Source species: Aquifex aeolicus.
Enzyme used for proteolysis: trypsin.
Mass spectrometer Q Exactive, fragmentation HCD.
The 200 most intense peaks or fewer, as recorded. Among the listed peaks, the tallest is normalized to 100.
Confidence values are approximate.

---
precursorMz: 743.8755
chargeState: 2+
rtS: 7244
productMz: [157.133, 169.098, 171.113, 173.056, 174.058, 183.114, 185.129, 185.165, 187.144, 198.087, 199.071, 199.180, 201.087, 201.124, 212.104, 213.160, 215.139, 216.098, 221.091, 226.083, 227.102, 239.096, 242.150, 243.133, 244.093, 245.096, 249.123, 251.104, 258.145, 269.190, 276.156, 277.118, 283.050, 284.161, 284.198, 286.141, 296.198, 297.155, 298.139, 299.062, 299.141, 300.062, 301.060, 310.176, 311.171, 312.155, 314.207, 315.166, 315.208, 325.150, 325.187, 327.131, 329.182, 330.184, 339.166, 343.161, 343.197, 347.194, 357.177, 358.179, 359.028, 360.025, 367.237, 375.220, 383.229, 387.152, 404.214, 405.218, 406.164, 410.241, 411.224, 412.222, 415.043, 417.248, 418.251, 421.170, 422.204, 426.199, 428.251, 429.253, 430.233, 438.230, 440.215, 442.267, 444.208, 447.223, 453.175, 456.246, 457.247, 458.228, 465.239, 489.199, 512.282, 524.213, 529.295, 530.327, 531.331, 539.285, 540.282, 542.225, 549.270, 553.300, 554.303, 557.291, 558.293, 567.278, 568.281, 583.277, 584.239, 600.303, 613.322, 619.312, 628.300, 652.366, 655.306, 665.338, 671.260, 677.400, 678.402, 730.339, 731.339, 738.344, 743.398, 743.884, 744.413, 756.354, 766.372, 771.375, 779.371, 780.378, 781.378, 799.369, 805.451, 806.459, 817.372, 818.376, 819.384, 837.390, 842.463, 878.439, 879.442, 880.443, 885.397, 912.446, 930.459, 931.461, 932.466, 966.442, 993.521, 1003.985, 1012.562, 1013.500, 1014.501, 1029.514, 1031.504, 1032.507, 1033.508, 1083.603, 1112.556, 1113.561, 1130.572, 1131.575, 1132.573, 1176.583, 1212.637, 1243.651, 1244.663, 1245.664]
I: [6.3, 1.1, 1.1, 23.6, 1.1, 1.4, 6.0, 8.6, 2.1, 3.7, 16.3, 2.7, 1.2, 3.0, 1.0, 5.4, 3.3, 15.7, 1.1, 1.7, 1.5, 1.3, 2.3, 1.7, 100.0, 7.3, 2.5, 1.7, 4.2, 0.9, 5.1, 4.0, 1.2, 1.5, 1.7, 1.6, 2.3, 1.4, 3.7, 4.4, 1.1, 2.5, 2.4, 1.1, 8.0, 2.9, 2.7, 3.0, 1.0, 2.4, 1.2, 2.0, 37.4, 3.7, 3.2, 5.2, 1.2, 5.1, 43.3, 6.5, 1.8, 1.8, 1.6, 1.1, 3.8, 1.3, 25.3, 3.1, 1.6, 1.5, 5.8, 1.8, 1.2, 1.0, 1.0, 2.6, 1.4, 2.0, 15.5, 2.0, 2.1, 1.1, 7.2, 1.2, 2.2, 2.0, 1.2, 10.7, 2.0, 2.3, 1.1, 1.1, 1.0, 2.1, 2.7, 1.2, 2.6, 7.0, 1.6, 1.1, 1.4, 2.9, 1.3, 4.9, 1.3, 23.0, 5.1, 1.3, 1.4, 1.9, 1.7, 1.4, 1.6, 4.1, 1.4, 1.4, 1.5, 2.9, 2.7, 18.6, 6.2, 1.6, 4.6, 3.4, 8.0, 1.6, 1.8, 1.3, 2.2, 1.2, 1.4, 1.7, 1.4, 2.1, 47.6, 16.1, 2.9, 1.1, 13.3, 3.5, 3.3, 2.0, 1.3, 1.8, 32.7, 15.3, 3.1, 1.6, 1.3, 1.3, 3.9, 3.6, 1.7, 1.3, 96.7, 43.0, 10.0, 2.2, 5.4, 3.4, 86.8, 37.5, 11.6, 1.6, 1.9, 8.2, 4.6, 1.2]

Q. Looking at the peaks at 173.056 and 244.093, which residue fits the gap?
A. It works out to 71.037, which fits alanine (A) (residue mass 71.037).

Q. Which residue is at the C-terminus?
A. Lysine, K.

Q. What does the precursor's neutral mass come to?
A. Computed: 1485.736 Da. Method: (m/z − 1.00728) × 2.

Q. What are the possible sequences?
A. N[Deamidated]GAIVTLSYYGAEK
Certainty: confident, 99%
Competing matches: none found

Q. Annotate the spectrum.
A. 276.16: y2 | 347.19: y3 | 404.21: y4 | 567.28: y5 | 730.34: y6 | 817.37: y7 | 930.46: y8 | 1031.50: y9 | 1130.57: y10 | 1243.65: y11 | 173.06: b2 | 244.09: b3 | 357.18: b4 | 456.25: b5 | 557.29: b6 | 258.15: y2-H2O | 329.18: y3-H2O | 549.27: y5-H2O | 799.37: y7-H2O | 912.45: y8-H2O | 1013.50: y9-H2O | 1112.56: y10-H2O | 613.32: y11-H2O++ | 226.08: b3-H2O | 339.17: b4-H2O | 438.23: b5-H2O | 539.29: b6-H2O | 652.37: b7-H2O | 216.10: a3 | 428.25: a5 | 529.30: a6 | 157.13: int AI-CO | 183.11: int VT-H2O | 185.13: int AI | 185.17: int IV-CO | 187.14: int TL-CO | 201.09: int AE | 201.12: int VT | 213.16: int IV | 215.14: int TL | 221.09: int YG | 242.15: int GAI | 251.10: int SY | 284.20: int AIV | 296.20: int IVT-H2O | 314.21: int IVT | 421.17: int YGAE | 174.06: b2 isotope | 245.10: b3 isotope | 315.21: int IVT isotope | 330.18: y3-H2O isotope | 358.18: b4 isotope | 405.22: y4 isotope | 429.25: a5 isotope | 457.25: b5 isotope | 558.29: b6 isotope | 568.28: y5 isotope | 731.34: y6 isotope | 818.38: y7 isotope | 819.38: y7 2nd isotope | 931.46: y8 isotope | 932.47: y8 2nd isotope | 1014.50: y9-H2O isotope | 1032.51: y9 isotope | 1033.51: y9 2nd isotope | 1113.56: y10-H2O isotope | 1131.58: y10 isotope | 1132.57: y10 2nd isotope | 1244.66: y11 isotope | 1245.66: y11 2nd isotope

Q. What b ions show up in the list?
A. b2, b3, b4, b5 and b6.

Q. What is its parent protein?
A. Enoyl-[acyl-carrier-protein] reductase [NADH] FabI (fabI, O67505), residues 138 to 151.

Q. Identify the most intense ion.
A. That peak, m/z 244.093, is b3: the first 3 residues (NGA), charge 1+.

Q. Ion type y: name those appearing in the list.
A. y2, y3, y4, y5, y6, y7, y8, y9, y10 and y11.